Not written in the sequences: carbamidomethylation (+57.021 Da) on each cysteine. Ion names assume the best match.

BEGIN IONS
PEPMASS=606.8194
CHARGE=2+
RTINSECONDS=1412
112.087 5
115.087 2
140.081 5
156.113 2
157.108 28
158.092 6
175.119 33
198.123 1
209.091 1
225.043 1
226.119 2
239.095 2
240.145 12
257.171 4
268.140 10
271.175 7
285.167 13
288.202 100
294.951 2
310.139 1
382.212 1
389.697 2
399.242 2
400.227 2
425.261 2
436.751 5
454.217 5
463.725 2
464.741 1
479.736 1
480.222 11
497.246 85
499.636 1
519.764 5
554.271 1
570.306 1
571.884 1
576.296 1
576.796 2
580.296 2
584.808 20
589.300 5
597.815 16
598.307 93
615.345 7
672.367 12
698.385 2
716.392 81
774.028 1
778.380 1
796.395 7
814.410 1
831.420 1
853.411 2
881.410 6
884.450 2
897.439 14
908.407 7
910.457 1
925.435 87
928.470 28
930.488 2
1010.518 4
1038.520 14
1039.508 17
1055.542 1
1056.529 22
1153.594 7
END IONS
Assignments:
- y1, 175.119
- y2, 288.202
- y5, 615.345
- y6, 716.392
- y7, 831.420
- y8, 928.470
- y8^2, 464.741
- y9, 1056.529
- b2, 285.167
- b4, 497.246
- b7, 796.395
- b8, 925.435
- b9, 1038.520
- b9^2, 519.764
- y1-18, 157.108
- y1-17, 158.092
- y2-17, 271.175
- y6-18, 698.385
- y8-18, 910.457
- y9-17, 1039.508
- b2-17, 268.140
- b4-17, 480.222
- b7-18, 778.380
- b7-18^2, 389.697
- b8-17, 908.407
- b8-18^2, 454.217
- a2, 257.171
- a8, 897.439
- precursor-18^2, 597.815
- precursor-17^2, 598.307
- int QP-28, 198.123
- int QP, 226.119
- imm R-17, 112.087
Rank 1: RQPDTPTELR - near certain
Calculated mass: 1211.6258 Da | Mass error: -1.3 ppm | Explained intensity: 86% | Source protein: Maleylacetoacetate isomerase (GSTZ1, O43708) | Neutral mass: 1211.624 Da

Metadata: Sample origin: Homo sapiens. Note that fragmentation was by HCD.